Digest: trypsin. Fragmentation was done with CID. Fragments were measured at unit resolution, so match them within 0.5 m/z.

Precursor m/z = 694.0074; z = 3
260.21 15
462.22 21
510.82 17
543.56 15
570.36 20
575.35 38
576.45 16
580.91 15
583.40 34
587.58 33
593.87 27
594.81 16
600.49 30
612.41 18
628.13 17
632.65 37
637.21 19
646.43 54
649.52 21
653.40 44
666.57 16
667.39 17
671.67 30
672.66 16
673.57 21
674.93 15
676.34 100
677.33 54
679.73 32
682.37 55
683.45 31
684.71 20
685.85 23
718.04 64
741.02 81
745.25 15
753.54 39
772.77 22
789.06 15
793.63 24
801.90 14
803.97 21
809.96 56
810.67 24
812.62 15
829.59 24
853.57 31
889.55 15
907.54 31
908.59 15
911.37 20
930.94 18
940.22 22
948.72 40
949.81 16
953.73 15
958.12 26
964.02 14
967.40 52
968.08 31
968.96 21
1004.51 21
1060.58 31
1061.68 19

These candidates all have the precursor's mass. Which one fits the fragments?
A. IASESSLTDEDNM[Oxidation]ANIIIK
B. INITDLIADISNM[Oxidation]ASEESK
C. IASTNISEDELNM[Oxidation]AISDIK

Answer: C

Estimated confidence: near certain
Peaks accounted for: 260.21 is y2, 462.22 is y4, 646.43 is y6, 793.63 is y7, 907.54 is y8, 510.82 is y9^2, 632.65 is y11^2, 741.02 is y13^2, 948.72 is y17^2, 600.49 is b6, 1060.58 is b10, 587.58 is b11^2, 718.04 is b13^2, 753.54 is b14^2, 809.96 is b15^2, 853.57 is b16^2, 967.40 is b18^2, 889.55 is y8-H2O, 583.40 is b6-NH3, 575.35 is y5 or y10^2, 908.59 is y8+i, 1061.68 is b10+i